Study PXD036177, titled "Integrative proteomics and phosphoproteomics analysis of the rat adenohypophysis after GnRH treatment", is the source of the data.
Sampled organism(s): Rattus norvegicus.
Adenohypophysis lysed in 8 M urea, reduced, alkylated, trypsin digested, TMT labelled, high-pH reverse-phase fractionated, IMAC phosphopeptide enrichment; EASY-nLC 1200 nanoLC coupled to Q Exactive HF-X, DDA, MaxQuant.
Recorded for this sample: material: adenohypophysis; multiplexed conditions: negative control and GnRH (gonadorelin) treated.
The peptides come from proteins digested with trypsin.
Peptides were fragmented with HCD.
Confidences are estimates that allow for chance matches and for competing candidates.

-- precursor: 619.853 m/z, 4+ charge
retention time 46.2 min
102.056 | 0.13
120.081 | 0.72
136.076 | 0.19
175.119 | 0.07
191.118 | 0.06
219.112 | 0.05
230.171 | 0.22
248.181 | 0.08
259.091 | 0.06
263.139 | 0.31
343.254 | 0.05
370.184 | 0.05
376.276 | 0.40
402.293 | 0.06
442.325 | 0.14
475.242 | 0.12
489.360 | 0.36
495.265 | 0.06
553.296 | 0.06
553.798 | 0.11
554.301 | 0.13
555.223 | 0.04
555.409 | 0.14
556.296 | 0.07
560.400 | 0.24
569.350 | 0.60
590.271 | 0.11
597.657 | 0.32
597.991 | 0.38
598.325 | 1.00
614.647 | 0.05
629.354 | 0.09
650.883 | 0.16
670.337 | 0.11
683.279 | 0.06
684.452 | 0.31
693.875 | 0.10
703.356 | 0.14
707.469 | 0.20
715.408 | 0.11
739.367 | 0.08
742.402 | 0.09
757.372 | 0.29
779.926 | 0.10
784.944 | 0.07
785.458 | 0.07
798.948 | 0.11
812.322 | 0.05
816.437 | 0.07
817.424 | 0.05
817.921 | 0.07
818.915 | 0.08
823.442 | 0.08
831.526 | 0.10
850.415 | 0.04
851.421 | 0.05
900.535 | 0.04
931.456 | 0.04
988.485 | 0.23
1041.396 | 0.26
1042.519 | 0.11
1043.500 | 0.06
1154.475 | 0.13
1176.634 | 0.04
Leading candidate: [TMT6plex]-LVIEFSEEYPNK[TMT6plex]PPTVR
Estimated confidence: 0.99
Chemical formula: C109[13C]8H184N24[15N]2O32; Monoisotopic mass: 2475.3779 Da; Matched intensity: 42%; Bonds covered: 10 of 16; From protein: Ubiquitin-conjugating enzyme E2 B (Ube2b, P63149); Location: 55-71; Protein's organism: Rattus norvegicus; Measured neutral mass: 2475.383 Da; Order not shown by the fragments: Y9-K12, P13-V16
Peak labels: 175.12 y1; 569.35 y5; 650.88 y9++; 715.41 y10++; 779.93 y11++; 823.44 y12++; 598.33 y13+++; 343.25 b1; 442.33 b2; 555.41 b3; 684.45 b4; 831.53 b5; 1176.63 b8; 900.54 b6-H2O; 102.06 Imm-E; 120.08 Imm-F; 136.08 Imm-Y; 230.17 whole tag
Probably mixed in: [TMT6plex]-YYNSIGDIIDHYR [z=3] - 475.24 y3; 556.30 b2; 590.27 y4; 670.34 b3; 703.36 y5; 757.37 b4; 816.44 y6; 988.49 y8